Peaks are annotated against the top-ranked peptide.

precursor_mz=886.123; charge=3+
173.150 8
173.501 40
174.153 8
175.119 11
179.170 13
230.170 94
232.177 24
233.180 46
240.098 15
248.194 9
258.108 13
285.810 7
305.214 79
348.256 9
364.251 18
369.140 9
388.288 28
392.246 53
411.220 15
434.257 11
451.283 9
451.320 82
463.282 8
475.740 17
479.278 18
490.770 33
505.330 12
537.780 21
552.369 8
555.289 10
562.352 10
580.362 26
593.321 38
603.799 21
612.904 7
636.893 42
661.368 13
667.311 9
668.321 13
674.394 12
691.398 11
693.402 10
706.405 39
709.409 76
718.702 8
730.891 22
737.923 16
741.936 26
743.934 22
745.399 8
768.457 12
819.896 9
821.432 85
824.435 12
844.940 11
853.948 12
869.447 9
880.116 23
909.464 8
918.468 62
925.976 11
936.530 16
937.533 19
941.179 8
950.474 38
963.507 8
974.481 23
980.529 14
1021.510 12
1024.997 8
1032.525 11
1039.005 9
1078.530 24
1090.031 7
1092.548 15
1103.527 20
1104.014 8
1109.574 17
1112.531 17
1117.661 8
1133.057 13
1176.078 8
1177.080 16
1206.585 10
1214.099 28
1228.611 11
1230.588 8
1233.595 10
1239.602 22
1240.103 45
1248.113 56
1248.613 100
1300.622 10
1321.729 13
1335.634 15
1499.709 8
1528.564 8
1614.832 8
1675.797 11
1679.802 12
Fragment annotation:
- EQ-H2O internal, 240.098
- EQ internal, 258.108
- tag ion, 305.214
- a1+, 364.251
- b1+, 392.246
- a2+, 451.283
- y1+, 451.320
- b2+, 479.278
- y5++, 490.770
- y6++, 555.289
- y2-H2O+, 562.352
- y2+, 580.362
- b3+, 593.321
- y8++, 661.368
- y3-H2O+, 691.398
- b4+, 706.405
- y3+, 709.409
- b5+, 821.432
- y4+, 824.435
- y11-H2O++, 844.940
- y11++, 853.948
- precursor-H2O+++, 880.116
- y12-H2O++, 909.464
- y12++, 918.468
- b6+, 950.474
- y5-NH3+, 963.507
- b14++, 974.481
- y5+, 980.529
- y14++, 1032.525
- b15++, 1039.005
- b7+, 1078.530
- y6-NH3+, 1092.548
- b16++, 1103.527
- y6+, 1109.574
- y16++, 1133.057
- b8+, 1206.585
- y8+, 1321.729
- b9+, 1335.634
Proposed sequence: [+304.2071]-SSNLDEQQELVERDEEK[+304.2071]
Estimated confidence: very strong, 99%
Mods: a TMTpro tag on the N-terminus and a TMTpro tag on K17; Formula: C98[13C]14H184N26[15N]4O43; Share of listed intensity explained: 47%; Bond coverage: 15 of 16; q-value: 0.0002; Observed mass: 2655.347 Da; Stretches of unproven order: L10-V11

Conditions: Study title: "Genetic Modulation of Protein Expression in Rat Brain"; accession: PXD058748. Taxon: Rattus norvegicus. Sample details: material: whole brain. Proteins were proteolysed with trypsin. Recorded with HCD fragmentation (instrument: Orbitrap Fusion).